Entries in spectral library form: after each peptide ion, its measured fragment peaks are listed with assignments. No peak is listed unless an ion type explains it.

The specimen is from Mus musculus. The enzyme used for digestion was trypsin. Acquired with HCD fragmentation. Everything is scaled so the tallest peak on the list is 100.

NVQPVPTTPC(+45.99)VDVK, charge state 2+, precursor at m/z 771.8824
m=129.102 i=10 y1-H2O | m=147.113 i=15 y1 | m=186.123 i=56 a2 | m=214.118 i=41 b2 | m=226.118 i=38 int(QP) |
m=246.181 i=16 y2 | m=300.155 i=10 int(PTT) | m=325.186 i=12 int(VQP) | m=342.177 i=39 b3 | m=503.240 i=18 y9(2+) |
m=656.321 i=22 y12-H2O(2+) | m=706.325 i=35 y6 | m=807.372 i=13 y7 | m=1005.473 i=100 y9 | m=1201.594 i=98 y11 |
m=1312.634 i=8 y12-NH3
Confidence: 99%